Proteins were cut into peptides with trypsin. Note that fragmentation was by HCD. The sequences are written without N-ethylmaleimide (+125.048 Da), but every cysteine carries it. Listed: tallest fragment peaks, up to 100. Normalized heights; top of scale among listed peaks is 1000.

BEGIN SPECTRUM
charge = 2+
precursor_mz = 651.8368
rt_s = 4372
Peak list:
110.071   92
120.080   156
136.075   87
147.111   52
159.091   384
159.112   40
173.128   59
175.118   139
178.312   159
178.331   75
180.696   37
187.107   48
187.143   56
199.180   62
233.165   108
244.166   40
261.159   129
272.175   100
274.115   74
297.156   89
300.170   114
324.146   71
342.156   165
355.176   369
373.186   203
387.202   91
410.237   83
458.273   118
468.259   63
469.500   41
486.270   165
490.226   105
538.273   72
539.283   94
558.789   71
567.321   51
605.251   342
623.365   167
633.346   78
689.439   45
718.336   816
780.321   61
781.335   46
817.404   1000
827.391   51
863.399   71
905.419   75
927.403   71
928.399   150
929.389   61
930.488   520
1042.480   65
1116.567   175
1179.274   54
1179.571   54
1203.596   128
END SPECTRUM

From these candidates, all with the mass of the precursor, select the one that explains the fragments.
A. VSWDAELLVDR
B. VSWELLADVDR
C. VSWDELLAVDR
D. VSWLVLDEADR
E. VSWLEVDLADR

Choice D (VSWLVLDEADR).

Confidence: almost certain
Peak assignments: 817.404 y7, 718.336 y6, 930.488 y8, 159.091 imm W, 355.176 b3-18, 605.251 y5, 373.186 b3, 1116.567 y9, 486.270 b4, 175.118 y1, 1203.596 y10, 458.273 a4, 300.170 int. WL, 490.226 y4, 272.175 int. WL-28, 387.202 int. SWL, 558.789 y9^2, 468.259 b4-18, 187.107 b2, 159.112 a2